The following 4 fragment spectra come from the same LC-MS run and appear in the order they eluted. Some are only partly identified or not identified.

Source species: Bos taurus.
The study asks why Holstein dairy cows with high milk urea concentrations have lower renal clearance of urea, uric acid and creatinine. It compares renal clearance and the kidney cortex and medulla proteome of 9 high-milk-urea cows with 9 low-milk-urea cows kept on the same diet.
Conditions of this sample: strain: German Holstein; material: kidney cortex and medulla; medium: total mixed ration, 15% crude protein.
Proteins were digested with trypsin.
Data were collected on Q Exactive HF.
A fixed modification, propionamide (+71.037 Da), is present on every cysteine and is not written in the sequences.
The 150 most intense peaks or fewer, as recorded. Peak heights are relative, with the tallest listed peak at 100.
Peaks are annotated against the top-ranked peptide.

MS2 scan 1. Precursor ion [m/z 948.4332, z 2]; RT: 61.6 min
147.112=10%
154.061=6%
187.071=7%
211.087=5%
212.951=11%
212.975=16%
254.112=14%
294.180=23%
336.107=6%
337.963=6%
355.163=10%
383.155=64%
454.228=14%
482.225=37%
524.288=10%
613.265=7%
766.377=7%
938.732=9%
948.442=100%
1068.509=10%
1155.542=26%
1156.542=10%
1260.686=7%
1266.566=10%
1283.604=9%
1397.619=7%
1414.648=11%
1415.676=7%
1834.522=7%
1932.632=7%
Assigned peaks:
- y1 +K, 147.11
- y2 +F, 294.18
- y4 +MV, 524.29
- y9, 1068.51
- y10 +S, 1155.54
- y11 +Q, 1283.60
- y12 +M, 1414.65
- b3 +VN(-17.03)G, 254.11
- b4 +E, 383.16
- b5 +V, 482.23
- b6 +M, 613.27
- y11-NH3, 1266.57
- y12-NH3, 1397.62
- a5, 454.23
- internal GE, 187.07
- y10 iso1, 1156.54
Hits:
1. VN(-17.03)GEVMQSSNTNQMVFK (likely, 70%)

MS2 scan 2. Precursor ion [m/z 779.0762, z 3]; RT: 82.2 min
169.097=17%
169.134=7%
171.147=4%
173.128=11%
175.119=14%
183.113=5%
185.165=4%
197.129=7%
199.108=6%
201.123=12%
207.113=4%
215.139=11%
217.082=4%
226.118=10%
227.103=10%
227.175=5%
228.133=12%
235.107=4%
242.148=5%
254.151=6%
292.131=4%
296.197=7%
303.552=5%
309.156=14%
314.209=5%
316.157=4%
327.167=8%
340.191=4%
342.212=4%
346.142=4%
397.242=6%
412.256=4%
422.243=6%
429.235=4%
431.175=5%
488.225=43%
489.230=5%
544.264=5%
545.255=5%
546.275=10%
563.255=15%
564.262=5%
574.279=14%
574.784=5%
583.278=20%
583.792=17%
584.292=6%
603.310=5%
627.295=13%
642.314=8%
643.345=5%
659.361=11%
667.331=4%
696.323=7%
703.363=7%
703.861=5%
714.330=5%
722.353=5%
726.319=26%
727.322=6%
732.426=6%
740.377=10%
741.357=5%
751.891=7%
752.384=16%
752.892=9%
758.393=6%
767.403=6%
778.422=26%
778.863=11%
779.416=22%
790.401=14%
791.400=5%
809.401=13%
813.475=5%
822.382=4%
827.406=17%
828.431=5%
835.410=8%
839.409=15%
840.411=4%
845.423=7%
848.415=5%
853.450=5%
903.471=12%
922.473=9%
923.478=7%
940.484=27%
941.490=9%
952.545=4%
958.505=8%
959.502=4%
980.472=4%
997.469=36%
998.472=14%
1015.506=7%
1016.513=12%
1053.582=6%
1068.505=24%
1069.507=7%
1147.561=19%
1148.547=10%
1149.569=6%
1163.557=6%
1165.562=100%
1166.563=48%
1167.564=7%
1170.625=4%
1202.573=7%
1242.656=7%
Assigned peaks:
- y1 +R, 175.12
- y4 +GW(+15.99)E, 563.26
- y5 +Y, 726.32
- y6 +L, 839.41
- y8 +GT, 997.47
- y9 +A, 1068.51
- y10 +P, 1165.56
- y10++, 583.28
- b2 +LS, 201.12
- b3 +L, 314.21
- b7, 758.39
- b8 +S, 845.42
- b9 +L, 958.51
- y3-H2O, 488.23
- y6-NH3, 822.38
- y10-H2O, 1147.56
- y10-NH3, 1148.55
- y10-H2O++, 574.28
- b2-H2O, 183.11
- b3-H2O, 296.20
- b4-H2O, 397.24
- b7-H2O, 740.38
- b8-H2O, 827.41
- b10-H2O, 1053.58
- a2, 173.13
- internal PA, 169.10
- internal VP-CO, 169.13
- internal VP, 197.13
- internal LT, 215.14
- internal PAG, 226.12
- internal LL, 227.18
- internal PAGT, 327.17
- internal DSLL, 429.24
- internal LDDS, 431.18
- internal PAGTLY, 603.31
- y3-H2O iso1, 489.23
- y4 iso1, 564.26
- y10-H2O++ iso1, 574.78
- y5 iso1, 727.32
- y6 iso1, 840.41
- b9 iso1, 959.50
- y8 iso1, 998.47
- y9 iso1, 1069.51
- y10 iso1, 1166.56
- y10 iso2, 1167.56
Hits:
1. LSLTLDDSLLVPAGTLYGW(+15.99)ER (likely, 70%)

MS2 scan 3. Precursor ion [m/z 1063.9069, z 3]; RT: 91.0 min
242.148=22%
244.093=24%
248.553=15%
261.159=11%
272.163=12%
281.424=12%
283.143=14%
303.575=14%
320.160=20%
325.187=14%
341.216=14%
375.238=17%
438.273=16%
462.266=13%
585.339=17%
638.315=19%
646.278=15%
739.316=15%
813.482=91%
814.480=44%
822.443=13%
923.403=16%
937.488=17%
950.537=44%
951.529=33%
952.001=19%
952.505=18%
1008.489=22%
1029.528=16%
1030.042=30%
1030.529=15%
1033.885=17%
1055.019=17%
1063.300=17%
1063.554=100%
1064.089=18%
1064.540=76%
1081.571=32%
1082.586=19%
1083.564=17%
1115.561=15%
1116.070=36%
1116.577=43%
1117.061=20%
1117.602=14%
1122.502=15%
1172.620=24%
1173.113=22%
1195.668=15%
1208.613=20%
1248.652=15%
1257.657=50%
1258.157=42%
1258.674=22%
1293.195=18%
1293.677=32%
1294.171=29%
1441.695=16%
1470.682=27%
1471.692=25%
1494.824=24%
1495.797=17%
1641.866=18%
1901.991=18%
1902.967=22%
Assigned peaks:
- y3 +SLR, 375.24
- y7, 813.48
- y8 +H, 950.54
- y9 +M, 1081.57
- y16, 1902.97
- y16++, 952.00
- y18++ +GV, 1030.04
- y20++ +GD, 1116.07
- y21++ +L, 1172.62
- y23++ +GL, 1257.66
- y24++ +A, 1293.20
- b3 +AFT, 320.16
- y23-H2O++, 1248.65
- b6-H2O, 585.34
- internal GLA, 242.15
- internal TLG, 272.16
- y7 iso1, 814.48
- y16++ iso1, 952.51
- y20++ iso1, 1116.58
- y21++ iso1, 1173.11
- y23++ iso1, 1258.16
Hits:
1. AFTLGLAGLLGDGVFN(+0.98)FGELLMHPVLESLR as its M+2 isotope (very likely, 85%)
2. AFTLGLAGLLGDGVFNFGELLMHPVLESLR as its M+3 isotope (long shot, 5%)
The extra dalton could be deamidation or an isotope peak.
Molecular formula: C148H231N35O41S
Order not shown by the fragments: A1-T3, L4-L6, G8-L9, G11-D12, G13-V14, F15-L21, P24-E27, S28-R30

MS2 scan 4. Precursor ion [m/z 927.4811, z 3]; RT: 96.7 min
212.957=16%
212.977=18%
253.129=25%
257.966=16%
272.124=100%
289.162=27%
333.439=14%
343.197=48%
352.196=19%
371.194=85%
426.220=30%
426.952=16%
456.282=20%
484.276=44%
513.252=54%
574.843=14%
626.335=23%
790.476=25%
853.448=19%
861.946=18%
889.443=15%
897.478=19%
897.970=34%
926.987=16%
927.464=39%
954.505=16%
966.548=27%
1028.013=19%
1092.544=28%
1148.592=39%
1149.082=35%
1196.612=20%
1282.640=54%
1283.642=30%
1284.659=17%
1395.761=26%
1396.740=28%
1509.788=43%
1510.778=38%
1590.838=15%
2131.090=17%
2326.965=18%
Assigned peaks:
- y3 +GGR, 289.16
- y4 +H, 426.22
- y5 +S, 513.25
- y6 +L, 626.34
- y8 +NL, 853.45
- y9 +L, 966.55
- y12 +SND, 1282.64
- y13 +L, 1395.76
- y14 +N, 1509.79
- y17++ +AN(+0.98)V, 897.97
- y18++ +L, 954.51
- y19++ +M(+15.99), 1028.01
- y20++ +E, 1092.54
- b3 +GVD, 272.12
- b4 +V, 371.19
- b5 +I, 484.28
- y15-H2O, 1590.84
- y17-NH3++, 889.44
- y22-H2O++, 1196.61
- a4, 343.20
- a5, 456.28
- y12 iso1, 1283.64
Hits:
1. GVDVIIEM(+15.99)LAN(+0.98)VNLSNDLNLLSHGGR (long shot, 30%)
2. GVDVIIEM(+15.99)LANVNLSNDLNLLSHGGR as its M+1 isotope (long shot, 20%)
3. GVDVIIEM(+15.99)LANVN(+0.98)LSNDLNLLSHGGR (long shot, 5%)